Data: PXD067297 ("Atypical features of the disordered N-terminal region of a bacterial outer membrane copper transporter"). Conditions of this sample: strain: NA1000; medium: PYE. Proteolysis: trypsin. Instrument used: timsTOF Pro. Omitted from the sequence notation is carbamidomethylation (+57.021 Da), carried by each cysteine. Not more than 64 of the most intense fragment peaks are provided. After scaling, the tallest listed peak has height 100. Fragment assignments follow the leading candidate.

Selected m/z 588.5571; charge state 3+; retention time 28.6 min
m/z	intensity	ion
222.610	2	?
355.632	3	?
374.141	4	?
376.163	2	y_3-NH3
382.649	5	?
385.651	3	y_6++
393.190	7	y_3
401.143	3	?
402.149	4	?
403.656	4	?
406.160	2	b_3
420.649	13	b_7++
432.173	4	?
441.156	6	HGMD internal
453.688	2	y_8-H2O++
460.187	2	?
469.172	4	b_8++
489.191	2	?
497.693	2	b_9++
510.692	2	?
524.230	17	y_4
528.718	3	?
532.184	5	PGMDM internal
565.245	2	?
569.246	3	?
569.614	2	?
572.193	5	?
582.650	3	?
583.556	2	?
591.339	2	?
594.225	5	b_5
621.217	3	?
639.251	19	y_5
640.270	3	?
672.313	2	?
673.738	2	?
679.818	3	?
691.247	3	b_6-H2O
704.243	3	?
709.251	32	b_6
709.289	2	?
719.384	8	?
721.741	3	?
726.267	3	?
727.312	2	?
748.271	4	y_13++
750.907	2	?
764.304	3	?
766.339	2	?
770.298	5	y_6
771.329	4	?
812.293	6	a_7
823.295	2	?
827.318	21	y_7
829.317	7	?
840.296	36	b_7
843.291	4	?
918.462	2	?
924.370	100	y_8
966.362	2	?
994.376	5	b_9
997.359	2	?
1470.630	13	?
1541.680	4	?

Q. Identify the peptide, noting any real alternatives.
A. MHHGMDMPGMDMSMR
P(correct): 99%

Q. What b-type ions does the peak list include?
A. b3, b5, b6, b7, b8 and b9.

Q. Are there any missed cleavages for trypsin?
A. No, none.